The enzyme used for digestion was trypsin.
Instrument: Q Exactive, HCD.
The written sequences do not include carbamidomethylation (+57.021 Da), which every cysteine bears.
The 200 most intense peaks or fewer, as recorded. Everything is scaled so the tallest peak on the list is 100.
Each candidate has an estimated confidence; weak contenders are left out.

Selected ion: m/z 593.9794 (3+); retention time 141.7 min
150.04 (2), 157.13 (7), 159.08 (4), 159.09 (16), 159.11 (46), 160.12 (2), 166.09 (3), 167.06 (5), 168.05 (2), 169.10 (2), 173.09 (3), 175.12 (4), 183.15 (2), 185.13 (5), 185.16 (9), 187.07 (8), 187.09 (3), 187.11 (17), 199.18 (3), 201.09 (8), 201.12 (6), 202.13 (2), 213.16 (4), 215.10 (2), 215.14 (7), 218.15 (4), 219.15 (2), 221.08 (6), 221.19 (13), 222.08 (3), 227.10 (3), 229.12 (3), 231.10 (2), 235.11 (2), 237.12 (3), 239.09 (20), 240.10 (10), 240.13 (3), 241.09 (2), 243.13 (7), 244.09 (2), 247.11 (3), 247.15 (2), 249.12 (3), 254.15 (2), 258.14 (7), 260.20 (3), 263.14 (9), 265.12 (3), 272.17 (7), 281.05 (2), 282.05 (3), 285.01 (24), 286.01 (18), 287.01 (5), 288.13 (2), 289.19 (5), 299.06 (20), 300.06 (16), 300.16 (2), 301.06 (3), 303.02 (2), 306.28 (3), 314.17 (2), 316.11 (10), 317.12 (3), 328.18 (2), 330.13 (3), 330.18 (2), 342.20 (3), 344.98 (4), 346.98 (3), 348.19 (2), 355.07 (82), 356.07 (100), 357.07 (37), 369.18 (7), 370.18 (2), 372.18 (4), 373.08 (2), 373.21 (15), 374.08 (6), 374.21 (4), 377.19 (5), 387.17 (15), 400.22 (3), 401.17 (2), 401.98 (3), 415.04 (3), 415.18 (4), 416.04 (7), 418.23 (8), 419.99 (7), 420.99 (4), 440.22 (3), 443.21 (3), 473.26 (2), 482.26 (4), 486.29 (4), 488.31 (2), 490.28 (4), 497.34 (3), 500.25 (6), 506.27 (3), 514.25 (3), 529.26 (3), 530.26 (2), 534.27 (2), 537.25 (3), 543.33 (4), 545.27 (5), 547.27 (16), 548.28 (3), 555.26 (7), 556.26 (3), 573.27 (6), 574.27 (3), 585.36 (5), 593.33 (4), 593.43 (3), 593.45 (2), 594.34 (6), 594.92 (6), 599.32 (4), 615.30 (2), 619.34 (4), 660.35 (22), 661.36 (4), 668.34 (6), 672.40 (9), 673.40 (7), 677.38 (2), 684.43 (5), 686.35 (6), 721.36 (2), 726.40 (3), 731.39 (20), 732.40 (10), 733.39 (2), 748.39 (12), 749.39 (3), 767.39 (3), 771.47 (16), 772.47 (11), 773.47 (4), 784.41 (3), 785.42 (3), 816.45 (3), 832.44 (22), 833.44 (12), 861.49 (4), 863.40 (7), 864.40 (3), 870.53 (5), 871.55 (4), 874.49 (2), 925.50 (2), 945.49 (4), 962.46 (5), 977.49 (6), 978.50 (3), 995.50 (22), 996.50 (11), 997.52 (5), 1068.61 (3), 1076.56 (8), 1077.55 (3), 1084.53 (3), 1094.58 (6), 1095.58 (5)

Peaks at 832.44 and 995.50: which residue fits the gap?
The interval measures 163.06 and matches tyrosine (Y), residue mass 163.06.

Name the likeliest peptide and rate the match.
  SVAEWIVYTALEEAAK	0.99

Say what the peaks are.
159.11 a2, 995.50 y9, 832.44 y8, 660.35 y6, 731.39 y7, 187.11 b2, 547.27 y5, 159.09 W immonium, 387.17 internal-AEW, 833.44 y8 isotope, 996.50 y9 isotope, 732.40 y7 isotope, 418.23 y4, 1076.56 y10-H2O, 369.18 b4-H2O, 258.14 b3, 555.26 b5-H2O, 201.12 y2-NH3, 500.25 internal-AEWI, 686.35 b6, 573.27 b5, 1094.58 y10, 977.49 y9-H2O, 668.34 b6-H2O, 289.19 y3, 1095.58 y10 isotope, 545.27 a5, 661.36 y6 isotope, 372.18 internal-LEE, 218.15 y2, 978.50 y9-H2O isotope, 574.27 b5 isotope, 240.13 b3-H2O, 556.26 b5-H2O isotope, 785.42 b7, 548.28 y5 isotope, 400.22 y4-H2O, 330.13 internal-EEA, 529.26 y5-H2O, 370.18 b4-H2O isotope, 401.17 internal-EEAA, 314.17 internal-ALE, 169.10 b2-H2O, 160.12 a2 isotope, 202.13 y2-NH3 isotope